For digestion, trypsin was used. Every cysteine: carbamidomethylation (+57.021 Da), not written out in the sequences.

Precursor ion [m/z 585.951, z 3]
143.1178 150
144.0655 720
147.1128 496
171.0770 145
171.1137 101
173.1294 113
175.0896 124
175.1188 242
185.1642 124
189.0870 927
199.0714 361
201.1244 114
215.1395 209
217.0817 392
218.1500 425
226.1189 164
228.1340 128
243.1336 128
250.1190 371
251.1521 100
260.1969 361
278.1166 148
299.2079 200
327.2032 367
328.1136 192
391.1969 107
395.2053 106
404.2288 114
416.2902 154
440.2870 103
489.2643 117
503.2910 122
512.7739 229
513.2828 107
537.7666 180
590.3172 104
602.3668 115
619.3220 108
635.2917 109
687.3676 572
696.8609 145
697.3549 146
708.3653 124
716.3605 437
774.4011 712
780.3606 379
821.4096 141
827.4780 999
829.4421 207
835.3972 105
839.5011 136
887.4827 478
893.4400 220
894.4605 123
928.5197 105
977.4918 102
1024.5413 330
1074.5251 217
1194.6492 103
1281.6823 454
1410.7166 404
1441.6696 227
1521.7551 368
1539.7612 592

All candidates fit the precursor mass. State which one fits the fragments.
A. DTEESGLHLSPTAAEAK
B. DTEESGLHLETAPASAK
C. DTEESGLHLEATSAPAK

Option A, DTEESGLHLSPTAAEAK.

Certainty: confident
Annotation:
143.12	internal GL-CO
147.11	y1+
171.11	internal GL
189.09	a2+
199.07	b2-H2O+
201.12	y2-NH3+
217.08	b2+
218.15	y2+
251.15	internal LH
328.11	b3-H2O+
395.21	internal SGLH
489.26	y5+
512.77	y10++
590.32	y6+
687.37	y7+
696.86	y14-H2O++
697.35	y14-NH3++
774.40	y8+
887.48	y9+
1024.54	y10+
1194.65	y12+
1281.68	y13+
1410.72	y14+
1521.76	y15-H2O+
1539.76	y15+